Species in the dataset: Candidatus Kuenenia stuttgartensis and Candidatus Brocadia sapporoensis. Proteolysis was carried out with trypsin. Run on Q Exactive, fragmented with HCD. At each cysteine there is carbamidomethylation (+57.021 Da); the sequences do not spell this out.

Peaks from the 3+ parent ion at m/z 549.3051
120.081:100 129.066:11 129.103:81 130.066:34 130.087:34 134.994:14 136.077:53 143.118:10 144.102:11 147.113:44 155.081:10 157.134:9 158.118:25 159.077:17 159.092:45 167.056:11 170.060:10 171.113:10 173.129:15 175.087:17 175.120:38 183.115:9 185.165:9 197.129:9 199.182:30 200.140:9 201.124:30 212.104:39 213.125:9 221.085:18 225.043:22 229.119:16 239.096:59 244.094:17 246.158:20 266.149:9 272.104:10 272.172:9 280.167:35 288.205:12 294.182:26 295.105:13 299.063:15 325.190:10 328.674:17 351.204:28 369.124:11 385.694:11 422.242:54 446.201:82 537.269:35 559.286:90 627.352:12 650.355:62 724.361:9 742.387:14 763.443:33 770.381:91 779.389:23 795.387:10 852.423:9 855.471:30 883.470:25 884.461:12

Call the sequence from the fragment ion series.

The uncharged mass of the precursor at m/z 549.3051 (3+) is 1644.893 Da.

y ions in order from the C-terminus, measured from water plus a proton (19.018):
y1 147.113: +128.095 = K
y2 294.182: +147.069 = F
y3 351.204: +57.022 = G
y4 422.242: +71.038 = A
y5 537.269: +115.027 = D
y6 650.355: +113.086 = L/I
y7 763.443: +113.088 = L/I
From: last y ion; to: whole peptide (MH+); difference: 882.46 = a stretch of undetermined residues

Series: b; read from: N-terminus; start: a proton (1.007):
b? 446.201: +445.194 = a stretch of undetermined residues
b? 559.286: +113.085 = L/I
b? 770.381: +211.095 = maybe N + P; order not shown
b? 883.470: +113.089 = L/I

Reading, N- to C-terminus: [gap 445.194]L[gap 211.095]LLLDAGFK (unresolved stretches are given as masses). Read L as L or I.

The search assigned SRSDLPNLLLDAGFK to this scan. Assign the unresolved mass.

SRSD weighs 445.192, for the gap of 445.194.
PN weighs 211.096, for the gap of 211.095.
Whole peptide: calculated 1644.884 Da, measured 1644.893.

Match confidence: 99%
Peak assignments: immonium F = 120.081 | b7 = 770.381 | b5 = 559.286 | b4 = 446.201 | y1-18 = 129.103 | y6 = 650.355 | y4 = 422.242 | y1 = 147.113 | int PN = 212.104 | y5 = 537.269 | y1-17 = 130.087 | y7 = 763.443 | int DL-28 = 201.124 | a8 = 855.471 | y3 = 351.204 | y2 = 294.182 | b8 = 883.470 | b6^2 = 328.674 | int DAG = 244.094 | int DL = 229.119 | a7 = 742.387 | b7^2 = 385.694 | int AG = 129.066 | int LPN = 325.190